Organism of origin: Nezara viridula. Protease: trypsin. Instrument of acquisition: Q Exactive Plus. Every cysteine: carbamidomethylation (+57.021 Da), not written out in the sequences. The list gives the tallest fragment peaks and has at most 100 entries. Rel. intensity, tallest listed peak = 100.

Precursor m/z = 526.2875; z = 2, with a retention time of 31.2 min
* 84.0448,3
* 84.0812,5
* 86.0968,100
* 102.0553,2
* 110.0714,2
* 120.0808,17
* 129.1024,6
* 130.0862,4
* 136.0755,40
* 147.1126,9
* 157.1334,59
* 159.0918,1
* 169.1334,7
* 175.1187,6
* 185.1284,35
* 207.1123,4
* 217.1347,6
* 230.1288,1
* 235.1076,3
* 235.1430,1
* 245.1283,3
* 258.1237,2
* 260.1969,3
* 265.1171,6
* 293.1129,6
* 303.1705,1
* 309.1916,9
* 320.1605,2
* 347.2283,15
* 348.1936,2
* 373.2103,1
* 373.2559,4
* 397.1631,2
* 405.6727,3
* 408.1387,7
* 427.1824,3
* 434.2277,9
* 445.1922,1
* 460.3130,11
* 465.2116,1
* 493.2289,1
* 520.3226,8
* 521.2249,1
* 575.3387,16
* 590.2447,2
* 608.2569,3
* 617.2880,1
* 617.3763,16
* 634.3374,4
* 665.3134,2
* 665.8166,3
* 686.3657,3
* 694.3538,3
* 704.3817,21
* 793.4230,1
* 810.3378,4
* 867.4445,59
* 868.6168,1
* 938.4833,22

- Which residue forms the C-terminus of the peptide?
  Lysine (K).

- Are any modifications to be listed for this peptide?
  No, none to report.

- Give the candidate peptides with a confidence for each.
  LAYEDISLK
Posterior probability: 0.99
Alternatives: -

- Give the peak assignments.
  86.10 immonium L/I | 867.44 y7 | 157.13 a2 | 136.08 immonium Y | 185.13 b2 | 938.48 y8 | 704.38 y6 | 575.34 y5 | 347.23 y3 | 460.31 y4 | 147.11 y1 | 434.23 y7(2+) | 408.14 int. YED | 129.10 y1-H2O | 265.12 int. YE-CO | 293.11 int. YE | 84.08 immonium K-NH3 | 207.11 int. AY-CO | 130.09 y1-NH3 | 84.04 immonium E-H2O | 260.20 y2 | 235.11 int. AY | 686.37 y6-H2O | 102.06 immonium E | 348.19 b3 | 521.22 int. YEDI | 445.19 int. EDIS

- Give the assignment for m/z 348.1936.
  The ion observed at m/z 348.1936 is b3. It represents the first 3 residues (LAY), charge 1+.